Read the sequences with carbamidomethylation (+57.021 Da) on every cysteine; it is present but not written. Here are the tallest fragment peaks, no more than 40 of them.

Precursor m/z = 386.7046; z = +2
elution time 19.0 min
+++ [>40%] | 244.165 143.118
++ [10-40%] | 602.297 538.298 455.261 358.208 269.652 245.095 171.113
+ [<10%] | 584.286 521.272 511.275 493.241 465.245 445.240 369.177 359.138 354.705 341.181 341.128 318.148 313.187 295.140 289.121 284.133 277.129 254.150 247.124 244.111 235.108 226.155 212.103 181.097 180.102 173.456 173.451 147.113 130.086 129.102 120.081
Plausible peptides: {"GIM(+15.99)PNPK": "99%"}
Theoretical neutral mass: 771.3949 Da | Mass error: -0.3 ppm | Intensity explained: 82%
Fragment annotation: y1 147.113 | y2 244.165 | y3 358.208 | y4 455.261 | y5 602.297 | b2 171.113 | b3 318.148 | y1-H2O 129.102 | y1-NH3 130.086 | y2-H2O 226.155 | y3-NH3 341.181 | y5-CH4SO 538.298 | b3-CH4SO 254.150 | b5-CH4SO 465.245 | a2 143.118 | precursor-CH4SO++ 354.705 | int(PN) 212.103 | int(M(+15.99)P) 245.095 | int(M(+15.99)PN) 359.138

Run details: The study covers Sulfurospirillum multivorans and Sulfurospirillum cavolei NBRC 109482. Conditions of this sample: material: cells; extract: crude extract, short SDS gel cleanup. The protease here was trypsin. Data were collected with HCD fragmentation on Orbitrap Fusion.